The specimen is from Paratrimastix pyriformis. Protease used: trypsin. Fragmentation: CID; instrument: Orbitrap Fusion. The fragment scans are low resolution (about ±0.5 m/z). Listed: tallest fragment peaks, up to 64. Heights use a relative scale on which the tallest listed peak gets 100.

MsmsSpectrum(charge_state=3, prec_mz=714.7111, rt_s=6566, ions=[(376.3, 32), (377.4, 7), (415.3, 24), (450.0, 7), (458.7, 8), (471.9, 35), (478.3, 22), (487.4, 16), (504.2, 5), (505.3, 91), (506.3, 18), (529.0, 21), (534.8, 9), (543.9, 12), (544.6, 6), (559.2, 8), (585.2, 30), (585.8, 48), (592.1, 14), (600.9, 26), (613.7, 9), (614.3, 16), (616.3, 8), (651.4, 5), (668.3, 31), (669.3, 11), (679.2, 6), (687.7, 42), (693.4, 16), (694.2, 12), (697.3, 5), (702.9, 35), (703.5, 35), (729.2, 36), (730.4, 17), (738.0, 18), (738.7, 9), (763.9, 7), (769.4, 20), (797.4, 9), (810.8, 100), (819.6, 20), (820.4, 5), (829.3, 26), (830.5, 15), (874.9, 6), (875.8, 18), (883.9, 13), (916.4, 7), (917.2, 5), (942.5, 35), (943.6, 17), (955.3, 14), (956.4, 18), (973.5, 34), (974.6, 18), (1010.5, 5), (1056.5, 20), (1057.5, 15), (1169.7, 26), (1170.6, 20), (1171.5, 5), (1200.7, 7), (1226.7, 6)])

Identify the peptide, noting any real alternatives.
[TMT6plex]-DDGVNVINIGM[Oxidation]TYEK[TMT6plex] 0.99

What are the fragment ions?
505.3 y2
687.7 b11++
942.5 b7
471.9 b7++
973.5 y6
376.3 y1
668.3 y3
585.2 b9++
829.3 b6
1169.7 b9
600.9 y8++
415.3 b6++
529.0 b8++
1170.6 b9 isotope
1056.5 b8
769.4 y4
819.6 b13++
974.6 y6 isotope
506.3 y2 isotope
738.0 b12++
943.6 b7 isotope
614.3 b10++
1057.5 b8 isotope
830.5 b6 isotope
883.9 b14++
543.9 y7++
669.3 y3 isotope
534.8 y7-H2O++
458.7 y5++
616.3 b4
916.4 y5
763.9 y11++
377.4 y1 isotope
1200.7 y8
1226.7 b10
874.9 b14-H2O++
917.2 y5 isotope
651.4 y3-NH3

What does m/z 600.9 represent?
The identity of the m/z 600.9 peak is y8++: the last 8 residues (NIGMTYEK), charge 2+.

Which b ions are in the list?
b4, b6, b7, b8, b9, b10, b11, b12, b13 and b14.

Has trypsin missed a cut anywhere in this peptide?
The peptide contains none.